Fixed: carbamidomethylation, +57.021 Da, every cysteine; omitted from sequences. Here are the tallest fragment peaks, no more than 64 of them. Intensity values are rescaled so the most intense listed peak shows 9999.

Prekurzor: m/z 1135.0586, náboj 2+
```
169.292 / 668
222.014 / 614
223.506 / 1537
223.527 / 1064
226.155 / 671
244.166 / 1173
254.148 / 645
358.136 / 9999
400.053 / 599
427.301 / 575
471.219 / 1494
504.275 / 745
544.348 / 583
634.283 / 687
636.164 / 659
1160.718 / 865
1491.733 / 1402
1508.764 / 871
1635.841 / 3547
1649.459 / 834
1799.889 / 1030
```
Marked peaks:
y5: 504.275
y16: 1635.841
b3 +(carb)-EQG: 358.136
b4 +L: 471.219
b5 +Y: 634.283
Proposed sequence: (carb)-EQGLYGAGQDLLKDSFSGNVK (40%)
Measured neutral mass: 2268.103 Da

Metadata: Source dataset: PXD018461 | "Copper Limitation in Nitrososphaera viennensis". Source organism: Nitrososphaera viennensis EN76. Sample conditions: strain: EN76; material: cells; treatment: copper limitation (TETA chelator); time: 13 days; extract: TRIzol protein extract. Protease used: trypsin. MS/MS acquired on Q Exactive Plus. Peaks come from MaxQuant's processed lists, in which most multiply charged fragments are given as 1+.